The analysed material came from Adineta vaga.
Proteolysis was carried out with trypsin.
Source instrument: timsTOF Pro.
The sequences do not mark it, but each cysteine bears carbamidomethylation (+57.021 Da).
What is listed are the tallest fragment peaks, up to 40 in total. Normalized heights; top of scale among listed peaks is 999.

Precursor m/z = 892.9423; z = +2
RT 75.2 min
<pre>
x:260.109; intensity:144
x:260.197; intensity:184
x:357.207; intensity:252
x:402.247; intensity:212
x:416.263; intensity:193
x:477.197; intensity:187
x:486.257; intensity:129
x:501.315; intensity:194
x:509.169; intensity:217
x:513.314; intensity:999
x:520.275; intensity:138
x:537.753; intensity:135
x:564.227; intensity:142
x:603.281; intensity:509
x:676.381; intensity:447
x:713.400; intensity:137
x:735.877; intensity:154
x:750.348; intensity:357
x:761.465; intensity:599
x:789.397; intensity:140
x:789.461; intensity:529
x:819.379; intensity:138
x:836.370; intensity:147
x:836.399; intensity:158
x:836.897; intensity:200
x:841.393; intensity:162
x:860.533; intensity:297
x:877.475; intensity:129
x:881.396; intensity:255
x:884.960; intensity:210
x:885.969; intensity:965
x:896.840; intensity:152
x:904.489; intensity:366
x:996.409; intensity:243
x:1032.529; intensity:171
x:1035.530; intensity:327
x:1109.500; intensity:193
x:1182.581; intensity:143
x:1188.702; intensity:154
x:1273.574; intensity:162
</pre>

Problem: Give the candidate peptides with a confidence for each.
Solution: LKDMDFMDLYPAGIR
Estimated probability: 99%
Other possibilities: none close

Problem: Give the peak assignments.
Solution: 416.263: y4; 509.169: int DMDF; 513.314: y5; 603.281: b5; 676.381: y6; 750.348: b6; 789.461: y7; 836.399: y14²⁺; 836.897: y14²⁺+i; 881.396: b7; 904.489: y8; 996.409: b8; 1035.530: y9; 1109.500: b9

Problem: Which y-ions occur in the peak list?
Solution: y4, y5, y6, y7, y8, y9 and y14.